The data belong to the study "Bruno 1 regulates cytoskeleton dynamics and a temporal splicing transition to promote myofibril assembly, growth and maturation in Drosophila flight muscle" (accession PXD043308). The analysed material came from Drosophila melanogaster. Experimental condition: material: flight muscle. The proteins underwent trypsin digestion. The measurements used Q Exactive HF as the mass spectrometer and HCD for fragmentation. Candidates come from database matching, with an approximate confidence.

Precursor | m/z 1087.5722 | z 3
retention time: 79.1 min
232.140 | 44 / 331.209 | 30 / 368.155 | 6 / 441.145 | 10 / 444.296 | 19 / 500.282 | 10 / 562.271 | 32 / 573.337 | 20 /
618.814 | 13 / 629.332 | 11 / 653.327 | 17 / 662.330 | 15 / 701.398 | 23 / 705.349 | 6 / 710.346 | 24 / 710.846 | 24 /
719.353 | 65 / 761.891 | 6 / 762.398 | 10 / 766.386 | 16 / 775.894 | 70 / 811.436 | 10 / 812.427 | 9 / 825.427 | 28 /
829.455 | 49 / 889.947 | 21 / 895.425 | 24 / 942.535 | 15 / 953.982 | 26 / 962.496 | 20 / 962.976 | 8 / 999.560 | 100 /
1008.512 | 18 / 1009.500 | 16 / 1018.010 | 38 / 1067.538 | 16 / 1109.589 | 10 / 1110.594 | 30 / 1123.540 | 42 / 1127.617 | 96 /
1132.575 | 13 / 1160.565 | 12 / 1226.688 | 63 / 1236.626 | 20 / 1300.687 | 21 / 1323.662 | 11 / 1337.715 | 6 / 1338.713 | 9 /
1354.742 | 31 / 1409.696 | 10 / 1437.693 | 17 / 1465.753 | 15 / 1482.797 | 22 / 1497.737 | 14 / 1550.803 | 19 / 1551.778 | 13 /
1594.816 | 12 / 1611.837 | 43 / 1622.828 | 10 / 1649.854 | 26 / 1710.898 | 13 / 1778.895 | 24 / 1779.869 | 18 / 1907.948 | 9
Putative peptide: TRIEEHELDLSNLVEQQVQGIQQEIVGR (99%)
Modified residues: none | Molecular formula: C138H230N42O49 | Monoisotopic mass: 3259.6797 Da | Intensity explained: 88% | Protein's organism: Drosophila melanogaster | Measured neutral mass: 3259.695 Da | Order taken from the database: T1-E4, G27-R28
Peak assignments: y2 at 232.140, y3 at 331.209, y4 at 444.296, b4 at 500.282, b9 2+ at 562.271, y5 at 573.337, b10 2+ at 618.814, b5 at 629.332, b11-H2O 2+ at 653.327, b11 2+ at 662.330, y6 at 701.398, b12-H2O 2+ at 710.346, b12-NH3 2+ at 710.846, b12 2+ at 719.353, b6 at 766.386, b13 2+ at 775.894, y7-H2O at 811.436, y7-NH3 at 812.427, b14 2+ at 825.427, y7 at 829.455, b15 2+ at 889.947, b7 at 895.425, y8 at 942.535, b16 2+ at 953.982, y9 at 999.560, b8 at 1008.512, b17-NH3 2+ at 1009.500, b17 2+ at 1018.010, b18 2+ at 1067.538, y10-NH3 at 1110.594, b9 at 1123.540, y10 at 1127.617, y11 at 1226.688, b10 at 1236.626, b11 at 1323.662, y12-NH3 at 1337.715, y12-NH3 iso1 at 1338.713, y12 at 1354.742, a12 at 1409.696, b12 at 1437.693, b25 2+ at 1465.753, y13 at 1482.797, b13 at 1550.803, y14-NH3 at 1594.816, y14 at 1611.837, b14 at 1649.854, y15 at 1710.898, b15 at 1778.895